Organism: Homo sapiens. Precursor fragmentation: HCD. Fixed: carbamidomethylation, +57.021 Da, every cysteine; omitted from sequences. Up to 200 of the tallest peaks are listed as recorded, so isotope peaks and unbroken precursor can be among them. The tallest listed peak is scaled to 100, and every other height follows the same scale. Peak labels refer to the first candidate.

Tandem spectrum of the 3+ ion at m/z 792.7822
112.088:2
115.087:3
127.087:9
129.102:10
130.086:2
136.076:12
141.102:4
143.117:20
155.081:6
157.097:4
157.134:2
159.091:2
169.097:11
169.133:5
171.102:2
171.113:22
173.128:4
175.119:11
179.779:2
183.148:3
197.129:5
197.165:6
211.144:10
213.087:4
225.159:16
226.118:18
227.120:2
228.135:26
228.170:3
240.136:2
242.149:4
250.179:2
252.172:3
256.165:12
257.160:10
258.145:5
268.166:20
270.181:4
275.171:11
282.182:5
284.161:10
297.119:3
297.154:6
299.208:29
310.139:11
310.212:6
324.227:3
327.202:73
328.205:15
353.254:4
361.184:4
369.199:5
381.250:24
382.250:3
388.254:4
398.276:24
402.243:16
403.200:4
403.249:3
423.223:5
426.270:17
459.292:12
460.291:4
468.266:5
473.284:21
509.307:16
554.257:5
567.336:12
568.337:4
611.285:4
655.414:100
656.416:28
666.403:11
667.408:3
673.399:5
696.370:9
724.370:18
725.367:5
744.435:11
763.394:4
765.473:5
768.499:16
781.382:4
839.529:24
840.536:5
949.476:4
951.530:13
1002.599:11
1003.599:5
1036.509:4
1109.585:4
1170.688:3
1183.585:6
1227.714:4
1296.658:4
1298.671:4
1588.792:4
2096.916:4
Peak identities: 275.171 y2 +QK | 388.254 y3 +L | 459.292 y4 +A | 655.414 y6 +PV | 768.499 y7 +I | 839.529 y8 +A | 1002.599 y9 +Y | 1170.688 y11 +PA | 1227.714 y12 +G | 171.113 b2 +AV | 270.181 b3 +V | 327.202 b4 +G | 426.270 b5 +V | 129.102 y1-H2O | 130.086 y1-NH3 | 257.160 y2-H2O | 258.145 y2-NH3 | 252.172 b3-H2O | 143.117 a2 | 299.208 a4 | 398.276 a5 | 226.118 internal-GPA | 228.135 internal-GIG | 256.165 internal-VVG | 268.166 internal-IGP | 282.182 internal-AIP | 310.139 internal-PPD | 310.212 internal-IPV | 381.250 internal-AIPV | 403.200 internal-PAYA | 423.223 internal-PPDI | 509.307 internal-PVALQ | 611.285 internal-PPDIMG | 136.076 immonium Y | 227.120 internal-GPA isotope | 328.205 b4 isotope | 382.250 internal-AIPV isotope | 460.291 y4 isotope | 656.416 y6 isotope | 840.536 y8 isotope | 1003.599 y9 isotope
Potential peptides: {"AVVGVPPDIMGIGPAYAIPVALQK": "confident, 99%"}
PTMs: none; Chemical formula: C111H182N26O29S; Precursor error: -1.6 ppm; Bond coverage: 13 of 23; Source protein: 3-ketoacyl-CoA thiolase, peroxisomal (ACAA1, P09110); Protein's organism: Homo sapiens; Stretches of unproven order: A1-V2, P6-I12, P14-A15, P19-V20, Q23-K24